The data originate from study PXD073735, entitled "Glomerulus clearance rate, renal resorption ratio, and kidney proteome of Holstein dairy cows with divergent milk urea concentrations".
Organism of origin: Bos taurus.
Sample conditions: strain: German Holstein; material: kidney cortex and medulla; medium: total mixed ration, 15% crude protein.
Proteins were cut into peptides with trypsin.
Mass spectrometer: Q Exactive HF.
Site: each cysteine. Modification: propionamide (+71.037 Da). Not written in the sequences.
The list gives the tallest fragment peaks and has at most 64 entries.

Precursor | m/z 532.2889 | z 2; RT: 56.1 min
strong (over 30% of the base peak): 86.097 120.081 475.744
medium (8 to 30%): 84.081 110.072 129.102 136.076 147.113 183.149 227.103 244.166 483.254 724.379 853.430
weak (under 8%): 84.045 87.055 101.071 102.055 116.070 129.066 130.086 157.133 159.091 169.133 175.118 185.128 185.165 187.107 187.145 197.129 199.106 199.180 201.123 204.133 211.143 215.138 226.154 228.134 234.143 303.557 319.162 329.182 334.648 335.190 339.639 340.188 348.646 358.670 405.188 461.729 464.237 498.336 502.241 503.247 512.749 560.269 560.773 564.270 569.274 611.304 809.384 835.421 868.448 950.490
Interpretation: LPELFETSK (very high, 99%)
PTMs: none
Elemental formula: C49H78N10O16
Theoretical neutral mass: 1062.5597 Da
Error: +3.3 ppm
Share of listed intensity explained: 58%
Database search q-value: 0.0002
Precursor neutral mass: 1062.563 Da
Order not fixed by the main ion series: none
Ion assignments:
86.097	imm(L/I)
120.081	imm(F)
475.744	y8(2+)
129.102	y1-H2O
147.113	y1
84.081	imm(K-NH3)
853.430	y7
227.103	int PE
183.149	a2
724.379	y6
611.304	y5
199.106	int PE-CO
130.086	y1-NH3
211.143	b2
102.055	imm(E)
84.045	imm(E-H2O)
950.490	y8
340.188	b3
835.421	y7-H2O
335.190	y3
234.143	y2
464.237	y4